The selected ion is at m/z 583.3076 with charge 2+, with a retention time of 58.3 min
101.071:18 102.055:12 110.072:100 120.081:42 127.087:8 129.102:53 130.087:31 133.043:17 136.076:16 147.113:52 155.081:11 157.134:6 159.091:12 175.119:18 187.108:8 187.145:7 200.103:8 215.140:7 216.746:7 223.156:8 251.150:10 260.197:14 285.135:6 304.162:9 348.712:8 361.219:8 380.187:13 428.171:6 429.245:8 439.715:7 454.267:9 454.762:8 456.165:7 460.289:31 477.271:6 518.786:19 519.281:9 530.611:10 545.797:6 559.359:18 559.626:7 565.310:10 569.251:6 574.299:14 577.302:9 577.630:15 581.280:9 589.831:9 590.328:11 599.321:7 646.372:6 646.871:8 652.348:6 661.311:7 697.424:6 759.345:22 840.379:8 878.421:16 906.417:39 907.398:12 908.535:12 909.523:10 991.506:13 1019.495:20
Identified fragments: 147.113 [y1 +K]; 260.197 [y2 +I]; 518.786 [y8 2+]; 599.321 [b5]; 759.345 [b6 +C(+57.02)]; 906.417 [b7 +F]; 1019.495 [b8 +I]; 129.102 [y1-H2O]; 130.087 [y1-NH3]; 102.055 [a1]; 215.140 [a2]; 878.421 [a7]; 991.506 [a8]; 574.299 [precursor-H2O 2+]; 120.081 [immonium F]; 133.043 [immonium C(cam)]
Putative peptide: ELRAEC(+57.02)FIK (99%)
Theoretical neutral mass: 1164.5961 Da; Explained intensity: 40%; Bonds covered: 5 of 8; Precursor neutral mass: 1164.601 Da

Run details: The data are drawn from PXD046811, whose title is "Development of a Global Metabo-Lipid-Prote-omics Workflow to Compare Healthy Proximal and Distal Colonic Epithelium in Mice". Sampled organism(s): Mus musculus. Sample details: genotype: wild type; health: healthy. The digest was prepared with trypsin. Run on Q Exactive HF-X, fragmented with HCD.